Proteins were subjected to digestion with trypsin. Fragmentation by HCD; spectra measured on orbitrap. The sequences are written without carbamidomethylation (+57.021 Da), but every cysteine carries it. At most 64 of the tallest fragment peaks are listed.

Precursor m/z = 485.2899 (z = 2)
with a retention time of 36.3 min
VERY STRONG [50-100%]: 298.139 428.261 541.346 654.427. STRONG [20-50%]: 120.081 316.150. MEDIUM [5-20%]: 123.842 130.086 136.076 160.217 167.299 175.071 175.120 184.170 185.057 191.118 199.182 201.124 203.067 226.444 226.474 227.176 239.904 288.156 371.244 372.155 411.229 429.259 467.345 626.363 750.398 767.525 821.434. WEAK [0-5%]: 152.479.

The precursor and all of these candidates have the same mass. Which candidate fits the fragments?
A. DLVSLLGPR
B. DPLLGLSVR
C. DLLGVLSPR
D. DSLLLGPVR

Best fit: D
Matched b and y ions by option: 1 for A, 1 for B, 1 for C and 8 for D.

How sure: 99%
Ion assignments:
- 175.12: y(1)
- 371.24: y(3)
- 428.26: y(4)
- 541.35: y(5)
- 654.43: y(6)
- 767.53: y(7)
- 203.07: b(2)
- 316.15: b(3)
- 185.06: b(2)-H2O
- 298.14: b(3)-H2O
- 411.23: b(4)-H2O
- 175.07: a(2)
- 288.16: a(3)
- 199.18: LL-CO internal
- 201.12: SL internal
- 227.18: LL internal